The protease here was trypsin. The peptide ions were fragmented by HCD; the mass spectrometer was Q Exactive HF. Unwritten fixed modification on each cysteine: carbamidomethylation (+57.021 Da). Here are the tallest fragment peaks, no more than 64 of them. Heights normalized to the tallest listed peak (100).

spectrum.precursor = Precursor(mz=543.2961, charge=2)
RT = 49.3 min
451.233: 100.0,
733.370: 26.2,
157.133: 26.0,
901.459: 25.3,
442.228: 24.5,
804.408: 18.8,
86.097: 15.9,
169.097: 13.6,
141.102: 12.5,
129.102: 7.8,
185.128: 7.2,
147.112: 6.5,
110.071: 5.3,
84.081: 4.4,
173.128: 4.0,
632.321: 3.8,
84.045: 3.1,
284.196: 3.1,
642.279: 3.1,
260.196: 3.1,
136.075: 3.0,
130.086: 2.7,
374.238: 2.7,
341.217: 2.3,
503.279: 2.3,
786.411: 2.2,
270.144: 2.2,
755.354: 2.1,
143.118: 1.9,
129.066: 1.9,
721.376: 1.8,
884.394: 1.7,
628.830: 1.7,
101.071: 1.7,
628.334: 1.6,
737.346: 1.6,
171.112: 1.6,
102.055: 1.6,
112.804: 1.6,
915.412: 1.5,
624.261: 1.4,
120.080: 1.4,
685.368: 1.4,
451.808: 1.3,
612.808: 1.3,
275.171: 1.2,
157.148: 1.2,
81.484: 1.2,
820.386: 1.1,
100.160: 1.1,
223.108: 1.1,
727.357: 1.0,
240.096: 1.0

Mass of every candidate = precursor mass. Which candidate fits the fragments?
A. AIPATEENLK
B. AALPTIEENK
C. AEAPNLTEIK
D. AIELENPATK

Answer: A
Counting the matched b and y ions gives 10 for A, 3 for B, 2 for C and 4 for D.

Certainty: secure
Fragment matches: 147.112 y1, 260.196 y2, 374.238 y3, 503.279 y4, 632.321 y5, 733.370 y6, 804.408 y7, 901.459 y8, 451.233 y8++, 185.128 b2, 129.102 y1-H2O, 130.086 y1-NH3, 442.228 y8-H2O++, 157.133 a2, 141.102 int PA-CO, 169.097 int PA, 270.144 int PAT, 84.045 imm E-H2O, 84.081 imm K-NH3, 86.097 imm L/I, 102.055 imm E